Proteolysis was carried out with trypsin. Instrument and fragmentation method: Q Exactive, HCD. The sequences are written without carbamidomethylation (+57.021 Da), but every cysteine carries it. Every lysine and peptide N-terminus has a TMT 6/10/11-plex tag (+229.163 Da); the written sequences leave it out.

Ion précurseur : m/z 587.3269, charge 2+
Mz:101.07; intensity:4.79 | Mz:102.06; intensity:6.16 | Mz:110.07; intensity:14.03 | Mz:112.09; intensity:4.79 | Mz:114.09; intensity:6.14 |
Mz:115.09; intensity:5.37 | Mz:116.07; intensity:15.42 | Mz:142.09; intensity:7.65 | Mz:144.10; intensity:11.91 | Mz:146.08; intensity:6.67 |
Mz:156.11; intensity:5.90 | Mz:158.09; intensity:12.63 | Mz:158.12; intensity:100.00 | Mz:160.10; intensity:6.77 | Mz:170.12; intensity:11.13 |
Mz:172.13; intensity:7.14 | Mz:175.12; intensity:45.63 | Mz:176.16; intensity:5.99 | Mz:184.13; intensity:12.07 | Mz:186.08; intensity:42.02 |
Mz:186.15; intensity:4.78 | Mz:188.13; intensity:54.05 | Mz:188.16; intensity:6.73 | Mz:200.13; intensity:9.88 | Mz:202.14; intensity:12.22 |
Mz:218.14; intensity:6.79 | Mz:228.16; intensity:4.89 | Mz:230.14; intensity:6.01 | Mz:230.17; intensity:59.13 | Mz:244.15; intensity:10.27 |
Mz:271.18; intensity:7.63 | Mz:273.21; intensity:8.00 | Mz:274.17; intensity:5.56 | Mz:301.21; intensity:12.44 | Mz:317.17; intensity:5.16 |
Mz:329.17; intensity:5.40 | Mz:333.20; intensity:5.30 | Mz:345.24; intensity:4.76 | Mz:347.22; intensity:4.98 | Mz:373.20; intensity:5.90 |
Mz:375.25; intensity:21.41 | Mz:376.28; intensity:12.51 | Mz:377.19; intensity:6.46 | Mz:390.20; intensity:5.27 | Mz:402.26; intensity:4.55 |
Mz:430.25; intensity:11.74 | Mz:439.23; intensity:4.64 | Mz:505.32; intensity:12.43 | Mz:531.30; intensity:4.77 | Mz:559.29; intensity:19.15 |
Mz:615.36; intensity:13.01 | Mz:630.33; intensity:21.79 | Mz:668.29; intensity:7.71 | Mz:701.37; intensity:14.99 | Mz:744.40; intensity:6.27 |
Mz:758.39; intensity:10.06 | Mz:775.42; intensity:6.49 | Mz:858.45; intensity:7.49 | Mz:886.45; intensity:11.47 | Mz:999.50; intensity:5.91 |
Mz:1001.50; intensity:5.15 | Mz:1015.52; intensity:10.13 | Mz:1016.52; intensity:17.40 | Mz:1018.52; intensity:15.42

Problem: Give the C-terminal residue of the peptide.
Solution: Arginine, symbol R.

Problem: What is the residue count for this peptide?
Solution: Peptide length = 9 residues.

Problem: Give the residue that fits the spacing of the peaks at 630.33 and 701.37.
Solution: Spacing 71.04 -> alanine (A), residue mass 71.04.

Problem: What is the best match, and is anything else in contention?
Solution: AEEAAGQLR
Assignment confidence: 99%

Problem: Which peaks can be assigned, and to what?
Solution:
- 175.12: y1
- 615.36: y6
- 744.40: y7
- 301.21: b1
- 430.25: b2
- 559.29: b3
- 630.33: b4
- 701.37: b5
- 758.39: b6
- 886.45: b7
- 158.09: y1-NH3
- 271.18: y2-NH3
- 273.21: a1
- 402.26: a2
- 531.30: a3
- 858.45: a7
- 101.07: imm Q
- 102.06: imm E
- 112.09: imm R-NH3
- 230.17: intact tag